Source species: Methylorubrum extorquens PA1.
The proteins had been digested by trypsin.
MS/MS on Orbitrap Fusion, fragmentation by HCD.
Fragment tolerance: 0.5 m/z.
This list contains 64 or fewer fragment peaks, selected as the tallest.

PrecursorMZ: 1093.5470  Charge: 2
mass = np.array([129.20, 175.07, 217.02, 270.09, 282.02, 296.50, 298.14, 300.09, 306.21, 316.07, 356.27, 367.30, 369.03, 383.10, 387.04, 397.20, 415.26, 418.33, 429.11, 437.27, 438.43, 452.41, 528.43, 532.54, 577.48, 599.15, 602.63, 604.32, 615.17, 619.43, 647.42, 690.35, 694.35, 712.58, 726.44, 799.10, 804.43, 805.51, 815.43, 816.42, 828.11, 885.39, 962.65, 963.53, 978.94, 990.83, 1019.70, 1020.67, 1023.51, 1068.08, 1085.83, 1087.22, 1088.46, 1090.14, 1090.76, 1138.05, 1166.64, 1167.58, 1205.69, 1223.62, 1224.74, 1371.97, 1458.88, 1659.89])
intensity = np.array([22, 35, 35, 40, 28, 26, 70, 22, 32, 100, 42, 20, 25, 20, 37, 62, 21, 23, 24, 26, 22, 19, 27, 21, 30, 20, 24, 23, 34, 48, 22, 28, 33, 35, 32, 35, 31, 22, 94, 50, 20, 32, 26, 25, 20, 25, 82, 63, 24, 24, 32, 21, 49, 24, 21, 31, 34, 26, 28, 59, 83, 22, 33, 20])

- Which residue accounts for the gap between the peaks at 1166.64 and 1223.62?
  Gap 56.98: glycine (G), residue mass 57.02.

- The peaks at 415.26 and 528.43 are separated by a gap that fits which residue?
  The gap comes to 113.17. The residue that fits is leucine or isoleucine (L/I), residue mass 113.08.

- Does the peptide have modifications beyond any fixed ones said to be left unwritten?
  No modifications to list.

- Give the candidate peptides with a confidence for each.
  #1 VDTVLSNSFGFGGTNASLLMR: very high, 99%

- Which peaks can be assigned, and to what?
  175.07 y1, 298.14 b3-H2O, 306.21 y2, 316.07 b3, 397.20 b4-H2O, 415.26 b4, 528.43 b5, 532.54 y4, 615.17 b6, 619.43 y5, 690.35 y6, 804.43 y7, 962.65 y9, 1019.70 y10, 1020.67 y10 isotope, 1166.64 y11, 1205.69 y12-H2O, 1223.62 y12, 1224.74 b12

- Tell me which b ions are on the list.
  b3, b4, b5, b6 and b12.